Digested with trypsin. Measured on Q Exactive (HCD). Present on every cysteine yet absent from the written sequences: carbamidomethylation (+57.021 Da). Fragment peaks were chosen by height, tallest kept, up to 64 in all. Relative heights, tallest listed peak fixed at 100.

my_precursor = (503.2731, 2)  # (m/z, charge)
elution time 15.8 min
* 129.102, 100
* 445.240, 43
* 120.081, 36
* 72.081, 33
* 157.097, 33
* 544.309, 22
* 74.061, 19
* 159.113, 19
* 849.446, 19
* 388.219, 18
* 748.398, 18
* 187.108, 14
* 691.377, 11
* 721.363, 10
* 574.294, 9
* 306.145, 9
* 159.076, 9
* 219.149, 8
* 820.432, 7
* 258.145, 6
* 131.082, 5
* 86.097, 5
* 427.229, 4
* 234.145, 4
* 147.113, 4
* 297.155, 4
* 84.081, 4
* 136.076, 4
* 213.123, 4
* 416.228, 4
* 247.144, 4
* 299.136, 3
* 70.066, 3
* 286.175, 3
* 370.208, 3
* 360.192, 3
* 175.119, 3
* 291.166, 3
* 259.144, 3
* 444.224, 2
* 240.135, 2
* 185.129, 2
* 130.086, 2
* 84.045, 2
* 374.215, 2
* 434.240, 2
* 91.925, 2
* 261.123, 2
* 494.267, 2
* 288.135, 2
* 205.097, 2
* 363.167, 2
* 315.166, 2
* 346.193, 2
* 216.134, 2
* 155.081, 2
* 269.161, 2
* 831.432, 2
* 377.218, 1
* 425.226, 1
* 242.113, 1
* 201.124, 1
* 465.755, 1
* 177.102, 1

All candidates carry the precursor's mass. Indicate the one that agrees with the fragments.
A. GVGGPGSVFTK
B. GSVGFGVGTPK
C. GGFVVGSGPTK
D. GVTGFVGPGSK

Answer: D
How many b and y ions does each candidate match? 5 for A, 1 for B, 1 for C and 14 for D.

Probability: 0.99
Peak assignments: y1 +K (147.113) | y2 +S (234.145) | y3 +G (291.166) | y4 +P (388.219) | y5 +G (445.240) | y6 +V (544.309) | y7 +F (691.377) | y7^2 (346.193) | y8 +G (748.398) | y9 +T (849.446) | y9^2 (425.226) | b2 +GV (157.097) | b3 +T (258.145) | b4 +G (315.166) | y1-17 (130.086) | y2-18 (216.134) | y4-18 (370.208) | y5-18 (427.229) | y9-18 (831.432) | y10-18^2 (465.755) | b3-18 (240.135) | b4-18 (297.155) | b5-18 (444.224) | a2 (129.102) | parent-18^2 (494.267) | internal-TG-28 (131.082) | internal-GP (155.081) | internal-TG (159.076) | internal-GF-28 (177.102) | internal-VT (201.124) | internal-GF (205.097) | internal-FV-28 (219.149) | internal-PGS (242.113) | internal-FV (247.144) | internal-TGF-18 (288.135) | internal-GPGS (299.136) | internal-TGF (306.145) | immonium P (70.066) | immonium V (72.081) | immonium T (74.061) | immonium K-17 (84.081) | immonium F (120.081)
Probably mixed in: SVVFAEAQR (2+), giving y1 (175.119) | b2 (187.108) | b3 (286.175) | y3 (374.215) | y5 (574.294) | y6 (721.363) | y7 (820.432)